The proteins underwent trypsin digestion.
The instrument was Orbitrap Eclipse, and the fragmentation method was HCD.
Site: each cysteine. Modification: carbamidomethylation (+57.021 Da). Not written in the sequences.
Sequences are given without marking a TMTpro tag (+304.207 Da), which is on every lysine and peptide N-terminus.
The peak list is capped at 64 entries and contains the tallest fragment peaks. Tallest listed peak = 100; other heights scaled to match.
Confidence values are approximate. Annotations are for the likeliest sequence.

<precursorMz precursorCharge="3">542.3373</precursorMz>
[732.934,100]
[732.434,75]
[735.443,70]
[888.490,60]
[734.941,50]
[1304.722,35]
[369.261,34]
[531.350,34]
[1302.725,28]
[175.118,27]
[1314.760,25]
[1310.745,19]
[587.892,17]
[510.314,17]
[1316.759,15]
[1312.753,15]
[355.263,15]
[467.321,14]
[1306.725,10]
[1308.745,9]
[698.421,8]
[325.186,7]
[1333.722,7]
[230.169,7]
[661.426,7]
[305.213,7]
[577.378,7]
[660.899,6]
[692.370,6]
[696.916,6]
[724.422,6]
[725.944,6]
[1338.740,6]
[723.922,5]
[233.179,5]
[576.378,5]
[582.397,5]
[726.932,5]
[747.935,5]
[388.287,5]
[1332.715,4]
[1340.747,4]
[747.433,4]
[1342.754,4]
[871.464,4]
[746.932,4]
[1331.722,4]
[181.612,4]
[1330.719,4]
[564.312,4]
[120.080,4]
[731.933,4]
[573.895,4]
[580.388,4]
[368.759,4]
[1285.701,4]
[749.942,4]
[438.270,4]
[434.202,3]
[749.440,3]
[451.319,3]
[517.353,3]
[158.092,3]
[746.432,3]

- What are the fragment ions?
  120.08 → F immonium
158.09 → y1-NH3
175.12 → y1
305.21 → intact tag
325.19 → PVQ internal
369.26 → b1²⁺
434.20 → y3-NH3
438.27 → PVQI internal
467.32 → b3²⁺
531.35 → b4²⁺
564.31 → y4
587.89 → b5²⁺
661.43 → b6²⁺
692.37 → y5
725.94 → b7²⁺
871.46 → y7-NH3
888.49 → y7

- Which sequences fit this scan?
  KPVQIFER 99%

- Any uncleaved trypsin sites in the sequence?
  No.